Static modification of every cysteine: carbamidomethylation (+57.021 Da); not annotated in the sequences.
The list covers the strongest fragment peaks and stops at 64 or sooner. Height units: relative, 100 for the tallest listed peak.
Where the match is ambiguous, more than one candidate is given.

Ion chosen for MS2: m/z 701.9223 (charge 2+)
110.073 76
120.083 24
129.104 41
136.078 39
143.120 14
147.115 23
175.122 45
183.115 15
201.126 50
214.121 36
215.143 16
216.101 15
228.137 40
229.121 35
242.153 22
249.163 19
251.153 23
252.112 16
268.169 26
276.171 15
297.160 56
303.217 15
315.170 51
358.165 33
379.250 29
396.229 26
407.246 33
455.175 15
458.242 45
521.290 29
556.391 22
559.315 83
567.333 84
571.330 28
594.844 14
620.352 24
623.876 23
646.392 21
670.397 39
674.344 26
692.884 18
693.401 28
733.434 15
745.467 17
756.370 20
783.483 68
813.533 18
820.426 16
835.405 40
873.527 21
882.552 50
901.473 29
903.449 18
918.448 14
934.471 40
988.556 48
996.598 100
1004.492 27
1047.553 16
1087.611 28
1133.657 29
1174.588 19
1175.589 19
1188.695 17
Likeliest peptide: GVLHNVIVLGPER
Match probability: 99%
Alternatives: none
Modifications: none
Theoretical neutral mass: 1401.8092 Da
Bonds covered: 9 of 12
Protein: Phosphate propanoyltransferase (eutD, A0AAW9JYQ1)
Explained peaks: y1 175.122, y4 458.242, y5 571.330, y6 670.397, y7 783.483, y8 882.552, y9 996.598, y10 1133.657, y10++ 567.333, y11++ 623.876, b4 407.246, b5 521.290, a2 129.104, a4 379.250, precursor-NH3++ 693.401, internal LGP 268.169, immonium H 110.073
Probable co-eluting peptide: DLEINSITQDTR (2+), giving b2 229.121, y2 276.171, b3 358.165, y7 820.426, y8 934.471, y9 1047.553

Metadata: Conditions of this sample: material: bacterial cells; medium: meat simulation medium; time: exponential growth phase. For digestion, trypsin was used. Acquisition: HCD on Q Exactive HF-X.